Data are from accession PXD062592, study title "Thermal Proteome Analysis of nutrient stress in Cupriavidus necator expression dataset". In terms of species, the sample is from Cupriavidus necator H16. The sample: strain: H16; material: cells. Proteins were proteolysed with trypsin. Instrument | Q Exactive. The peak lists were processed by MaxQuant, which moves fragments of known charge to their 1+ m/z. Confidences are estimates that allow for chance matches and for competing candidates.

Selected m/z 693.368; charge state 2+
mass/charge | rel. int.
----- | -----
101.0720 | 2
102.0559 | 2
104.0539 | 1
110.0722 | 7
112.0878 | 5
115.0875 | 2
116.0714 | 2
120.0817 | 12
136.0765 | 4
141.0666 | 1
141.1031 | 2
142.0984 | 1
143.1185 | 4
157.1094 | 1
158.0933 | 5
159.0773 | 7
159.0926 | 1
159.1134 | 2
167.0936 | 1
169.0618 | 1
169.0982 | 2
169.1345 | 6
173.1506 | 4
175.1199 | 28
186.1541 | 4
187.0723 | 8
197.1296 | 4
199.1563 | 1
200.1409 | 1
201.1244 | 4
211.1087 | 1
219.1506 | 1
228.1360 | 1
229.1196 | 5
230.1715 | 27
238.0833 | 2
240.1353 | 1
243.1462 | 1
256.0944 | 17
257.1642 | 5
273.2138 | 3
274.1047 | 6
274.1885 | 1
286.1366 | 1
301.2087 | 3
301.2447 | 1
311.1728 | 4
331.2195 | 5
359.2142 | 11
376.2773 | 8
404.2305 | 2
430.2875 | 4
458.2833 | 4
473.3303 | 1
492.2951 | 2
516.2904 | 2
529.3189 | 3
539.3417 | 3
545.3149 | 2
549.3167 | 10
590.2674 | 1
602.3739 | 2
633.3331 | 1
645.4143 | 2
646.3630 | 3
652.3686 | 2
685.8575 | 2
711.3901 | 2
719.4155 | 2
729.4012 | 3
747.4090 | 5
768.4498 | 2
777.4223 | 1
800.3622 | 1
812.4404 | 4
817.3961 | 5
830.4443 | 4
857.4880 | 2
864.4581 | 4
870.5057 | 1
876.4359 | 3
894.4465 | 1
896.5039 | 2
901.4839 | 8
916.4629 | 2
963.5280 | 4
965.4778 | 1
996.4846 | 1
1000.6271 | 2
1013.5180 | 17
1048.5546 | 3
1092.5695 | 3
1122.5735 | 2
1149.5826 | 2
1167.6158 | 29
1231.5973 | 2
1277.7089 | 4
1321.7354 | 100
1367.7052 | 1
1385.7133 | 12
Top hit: [+229.1629]-EVSTTM[+15.9949]AFVR [near certain, 99%]
PTMs: a TMT 6/10/11-plex tag on the N-terminus and oxidation on M6 | Calculated monoisotopic mass: 1384.7223 Da | Explained intensity: 31% | Bond coverage: 9 of 9 | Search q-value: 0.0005 | Species: Cupriavidus necator | Observed mass: 1384.721 Da | Stretches of unproven order: none
Matched peaks:
| m/z | ion |
|---|---|
| 102.06 | Imm-E |
| 104.05 | Imm-M |
| 112.09 | Imm-R-NH3 |
| 120.08 | Imm-F |
| 157.11 | y_1-H2O |
| 158.09 | y_1-NH3 |
| 175.12 | y_1 |
| 230.17 | intact tag |
| 257.16 | y_2-NH3 |
| 274.19 | y_2 |
| 331.22 | a_1 |
| 359.21 | b_1 |
| 404.23 | y_3-NH3 |
| 430.29 | a_2 |
| 458.28 | b_2 |
| 492.30 | y_4 |
| 545.31 | b_3 |
| 646.36 | b_4 |
| 719.42 | a_5 |
| 729.40 | b_5-H2O |
| 747.41 | b_5 |
| 830.44 | b_6-CH4SO |
| 864.46 | y_8-CH4SO |
| 876.44 | b_6-H2O |
| 894.45 | b_6 |
| 901.48 | b_7-CH4SO |
| 963.53 | y_9-CH4SO |
| 965.48 | b_7 |
| 1048.55 | b_8-CH4SO |